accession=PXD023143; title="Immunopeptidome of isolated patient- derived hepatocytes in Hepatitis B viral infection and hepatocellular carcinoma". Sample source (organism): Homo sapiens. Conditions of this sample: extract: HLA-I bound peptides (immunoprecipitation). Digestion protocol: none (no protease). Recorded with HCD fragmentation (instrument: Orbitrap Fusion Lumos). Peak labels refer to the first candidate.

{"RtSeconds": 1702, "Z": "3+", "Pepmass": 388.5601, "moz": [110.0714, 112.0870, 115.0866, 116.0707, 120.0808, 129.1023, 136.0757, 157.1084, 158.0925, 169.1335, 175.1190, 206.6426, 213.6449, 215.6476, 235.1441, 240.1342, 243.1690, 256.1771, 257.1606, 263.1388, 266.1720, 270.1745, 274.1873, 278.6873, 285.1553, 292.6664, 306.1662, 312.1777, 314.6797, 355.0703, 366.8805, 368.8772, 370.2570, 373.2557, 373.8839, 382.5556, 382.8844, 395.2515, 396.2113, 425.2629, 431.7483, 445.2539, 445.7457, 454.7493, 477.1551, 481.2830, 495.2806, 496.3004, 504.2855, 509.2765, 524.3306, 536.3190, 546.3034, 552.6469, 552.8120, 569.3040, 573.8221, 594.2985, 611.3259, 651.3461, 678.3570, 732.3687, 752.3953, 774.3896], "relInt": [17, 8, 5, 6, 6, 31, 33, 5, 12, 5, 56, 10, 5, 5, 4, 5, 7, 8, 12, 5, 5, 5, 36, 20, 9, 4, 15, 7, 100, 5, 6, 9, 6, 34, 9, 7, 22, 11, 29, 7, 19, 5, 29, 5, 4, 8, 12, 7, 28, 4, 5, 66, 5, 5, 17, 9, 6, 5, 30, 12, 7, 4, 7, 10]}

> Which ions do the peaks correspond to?
- 175.1190: y1 +R
- 274.1873: y2 +V
- 373.2557: y3 +V
- 536.3190: y4 +Y
- 651.3461: y5 +D
- 752.3953: y6 +T
- 454.7493: y7++ +R
- 504.2855: y8++ +V
- 256.1771: b2 +RV
- 206.6426: b3++ +R
- 314.6797: b5++ +TD
- 396.2113: b6++ +Y
- 445.7457: b7++ +V
- 495.2806: b8++ +V
- 157.1084: y1-H2O
- 158.0925: y1-NH3
- 257.1606: y2-NH3
- 120.0808: b2-NH3++
- 395.2515: b3-NH3
- 496.3004: b4-NH3
- 611.3259: b5-NH3
- 306.1662: b5-NH3++
- 774.3896: b6-NH3
- 382.5556: precursor-H2O+++
- 382.8844: precursor-NH3+++
- 235.1441: int(YV-CO)
- 263.1388: int(YV)
- 112.0870: R-NH3 immonium
- 136.0757: Y immonium

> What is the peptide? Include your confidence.
RVRTDYVVR, probability 99%

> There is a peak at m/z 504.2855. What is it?
That's y8++ at m/z 504.2855, in other words the last 8 residues (VRTDYVVR), charge 2+.

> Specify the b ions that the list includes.
b2, b3, b5, b6, b7 and b8.

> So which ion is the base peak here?
m/z 314.6797 is b5++: the first 5 residues (RVRTD), charge 2+.